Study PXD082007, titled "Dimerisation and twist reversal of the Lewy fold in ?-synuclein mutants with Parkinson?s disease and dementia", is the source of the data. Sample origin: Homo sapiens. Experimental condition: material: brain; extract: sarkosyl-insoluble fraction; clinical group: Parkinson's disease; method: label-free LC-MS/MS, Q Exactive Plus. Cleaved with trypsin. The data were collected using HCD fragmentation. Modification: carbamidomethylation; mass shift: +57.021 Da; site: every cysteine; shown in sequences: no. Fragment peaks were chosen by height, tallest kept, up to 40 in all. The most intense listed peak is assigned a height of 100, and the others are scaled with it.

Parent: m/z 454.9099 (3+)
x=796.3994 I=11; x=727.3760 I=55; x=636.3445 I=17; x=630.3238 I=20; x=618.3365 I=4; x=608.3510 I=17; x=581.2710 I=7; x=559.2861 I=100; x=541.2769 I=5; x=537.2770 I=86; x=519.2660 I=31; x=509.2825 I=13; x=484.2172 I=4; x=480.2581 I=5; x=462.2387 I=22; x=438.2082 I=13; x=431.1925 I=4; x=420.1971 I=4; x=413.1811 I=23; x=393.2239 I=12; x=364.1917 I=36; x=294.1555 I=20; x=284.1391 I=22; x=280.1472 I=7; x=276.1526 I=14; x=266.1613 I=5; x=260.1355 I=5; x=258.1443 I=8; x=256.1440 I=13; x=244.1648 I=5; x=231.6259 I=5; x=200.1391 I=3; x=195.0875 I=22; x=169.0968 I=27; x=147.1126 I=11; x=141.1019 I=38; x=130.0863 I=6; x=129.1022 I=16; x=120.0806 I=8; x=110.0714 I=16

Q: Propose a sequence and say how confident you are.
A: HGVVSGVPAPWEK
Posterior probability: 99%

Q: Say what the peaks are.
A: 147.1126 y1, 276.1526 y2, 462.2387 y3, 559.2861 y4, 280.1472 y4 2+, 630.3238 y5, 727.3760 y6, 364.1917 y6 2+, 195.0875 b2, 294.1555 b3, 393.2239 b4, 480.2581 b5, 537.2770 b6, 636.3445 b7, 129.1022 y1-H2O, 130.0863 y1-NH3, 258.1443 y2-H2O, 541.2769 y4-H2O, 231.6259 b5-H2O 2+, 519.2660 b6-H2O, 260.1355 b6-H2O 2+, 618.3365 b7-H2O, 266.1613 a3, 509.2825 a6, 608.3510 a7, 141.1019 int(PA-CO), 169.0968 int(PA), 256.1440 int(PW-CO), 284.1391 int(PW), 413.1811 int(PWE), 484.2172 int(APWE), 581.2710 int(PAPWE), 110.0714 imm. H

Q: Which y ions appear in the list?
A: y1, y2, y3, y4, y5 and y6.

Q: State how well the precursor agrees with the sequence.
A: theoretical_mz=454.9103; error=-1.0 ppm.